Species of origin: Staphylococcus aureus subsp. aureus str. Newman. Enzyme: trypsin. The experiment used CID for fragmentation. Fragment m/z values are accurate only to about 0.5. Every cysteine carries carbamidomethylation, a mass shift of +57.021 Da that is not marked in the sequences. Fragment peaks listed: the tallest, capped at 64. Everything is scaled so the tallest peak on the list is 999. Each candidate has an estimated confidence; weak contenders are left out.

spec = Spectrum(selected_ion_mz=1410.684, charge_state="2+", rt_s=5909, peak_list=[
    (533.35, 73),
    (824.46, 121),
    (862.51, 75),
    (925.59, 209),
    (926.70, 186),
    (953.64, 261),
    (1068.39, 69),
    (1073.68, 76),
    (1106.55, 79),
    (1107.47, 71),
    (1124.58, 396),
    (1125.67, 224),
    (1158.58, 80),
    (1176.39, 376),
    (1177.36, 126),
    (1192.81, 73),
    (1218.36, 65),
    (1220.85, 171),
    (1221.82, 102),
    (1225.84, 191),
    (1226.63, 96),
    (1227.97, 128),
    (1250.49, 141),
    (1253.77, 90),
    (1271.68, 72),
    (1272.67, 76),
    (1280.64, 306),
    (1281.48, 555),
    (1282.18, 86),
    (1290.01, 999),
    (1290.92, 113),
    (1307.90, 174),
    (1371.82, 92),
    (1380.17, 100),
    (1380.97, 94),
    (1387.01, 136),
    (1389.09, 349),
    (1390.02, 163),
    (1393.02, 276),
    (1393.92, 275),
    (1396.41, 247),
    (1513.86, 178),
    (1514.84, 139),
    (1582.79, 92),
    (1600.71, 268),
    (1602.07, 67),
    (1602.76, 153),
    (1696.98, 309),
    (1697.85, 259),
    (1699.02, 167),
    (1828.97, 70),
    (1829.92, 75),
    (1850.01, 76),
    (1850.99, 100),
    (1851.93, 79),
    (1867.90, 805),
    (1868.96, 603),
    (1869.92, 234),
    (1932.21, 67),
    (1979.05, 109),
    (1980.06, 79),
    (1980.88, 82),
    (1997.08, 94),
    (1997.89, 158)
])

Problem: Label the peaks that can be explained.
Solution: {"533.35": "y4", "824.46": "b7", "862.51": "y7", "925.59": "a8", "953.64": "b8", "1068.39": "y18-H2O²⁺", "1106.55": "y9-H2O", "1124.58": "y9", "1125.67": "y9 iso1", "1176.39": "y20²⁺", "1192.81": "a11", "1220.85": "b11", "1221.82": "b11 iso1", "1225.84": "y21²⁺", "1253.77": "y10", "1290.01": "y22²⁺", "1307.90": "b12", "1387.01": "b13-H2O", "1513.86": "y12", "1514.84": "y12 iso1", "1582.79": "y13-H2O", "1600.71": "y13", "1696.98": "b15", "1697.85": "b15 iso1", "1850.01": "y16-H2O", "1850.99": "y16-NH3", "1851.93": "y16-NH3 iso1", "1867.90": "y16", "1868.96": "y16 iso1", "1979.05": "y17-H2O", "1997.08": "y17"}

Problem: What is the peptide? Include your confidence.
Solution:
- LEQVPTREPGISPYEMMLSETQER [0.99]

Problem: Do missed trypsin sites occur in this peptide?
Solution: 1 found, after R7.

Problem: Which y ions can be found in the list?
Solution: y4, y7, y9, y10, y12, y13, y16, y17, y20, y21 and y22.